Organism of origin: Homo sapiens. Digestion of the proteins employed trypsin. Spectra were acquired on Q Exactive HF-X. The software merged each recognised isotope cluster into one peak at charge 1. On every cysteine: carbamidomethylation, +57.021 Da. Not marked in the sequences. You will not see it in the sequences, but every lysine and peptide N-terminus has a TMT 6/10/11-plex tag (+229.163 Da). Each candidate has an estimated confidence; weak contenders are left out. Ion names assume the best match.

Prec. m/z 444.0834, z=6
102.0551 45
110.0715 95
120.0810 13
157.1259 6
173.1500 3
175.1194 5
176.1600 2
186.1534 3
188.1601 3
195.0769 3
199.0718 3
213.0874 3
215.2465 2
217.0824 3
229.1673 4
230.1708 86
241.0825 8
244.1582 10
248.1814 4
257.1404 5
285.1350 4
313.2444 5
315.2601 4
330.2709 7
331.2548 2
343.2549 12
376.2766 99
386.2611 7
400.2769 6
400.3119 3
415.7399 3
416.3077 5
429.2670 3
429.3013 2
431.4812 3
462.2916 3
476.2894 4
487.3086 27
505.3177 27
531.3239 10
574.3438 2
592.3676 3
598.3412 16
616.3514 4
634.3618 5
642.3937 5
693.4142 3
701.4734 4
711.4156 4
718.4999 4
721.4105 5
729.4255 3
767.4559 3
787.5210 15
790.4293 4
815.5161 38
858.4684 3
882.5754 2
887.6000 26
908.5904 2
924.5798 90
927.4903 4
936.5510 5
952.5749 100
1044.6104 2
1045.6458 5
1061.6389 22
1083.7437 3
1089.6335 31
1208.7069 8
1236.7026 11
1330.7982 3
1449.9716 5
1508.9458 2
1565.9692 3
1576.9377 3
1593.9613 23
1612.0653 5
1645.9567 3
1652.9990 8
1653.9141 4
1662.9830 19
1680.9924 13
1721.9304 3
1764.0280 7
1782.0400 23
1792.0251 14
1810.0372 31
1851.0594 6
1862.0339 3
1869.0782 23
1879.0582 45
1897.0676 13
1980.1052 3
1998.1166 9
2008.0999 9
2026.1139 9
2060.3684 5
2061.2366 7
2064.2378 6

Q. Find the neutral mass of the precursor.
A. A neutral mass of 2658.457 Da follows from (m/z − 1.00728) × 6.

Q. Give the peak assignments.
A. 102.0551 Imm-E, 110.0715 Imm-H, 120.0810 Imm-F, 199.0718 internal SE-H2O, 217.0824 internal SE, 230.1708 intact tag, 244.1582 y2-H2O^2, 257.1404 internal HF-CO, 285.1350 internal HF, 376.2766 y1, 487.3086 y2-H2O, 505.3177 y2, 574.3438 internal KSE, 592.3676 internal FKS, 616.3514 y3-H2O, 634.3618 y3, 642.3937 internal HFK, 701.4734 b2, 721.4105 internal FKSE, 729.4255 internal HFKS, 787.5210 a3, 815.5161 b3, 924.5798 a4, 952.5749 b4, 1061.6389 a5, 1089.6335 b5, 1208.7069 a6, 1236.7026 b6, 1565.9692 a7, 1576.9377 b7-NH3, 1593.9613 b7, 1652.9990 a8, 1662.9830 b8-H2O, 1680.9924 b8, 1782.0400 a9, 1792.0251 b9-H2O, 1810.0372 b9, 1869.0782 a10, 1879.0582 b10-H2O, 1897.0676 b10, 1998.1166 a11, 2008.0999 b11-H2O, 2026.1139 b11

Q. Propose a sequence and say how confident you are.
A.
1. KNNHHFKSESEEEK [secure, 99%]

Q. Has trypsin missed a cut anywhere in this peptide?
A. Uncut after K1 and K7; total 2.

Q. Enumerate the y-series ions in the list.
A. y1, y2 and y3.

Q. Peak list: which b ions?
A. b2, b3, b4, b5, b6, b7, b8, b9, b10 and b11.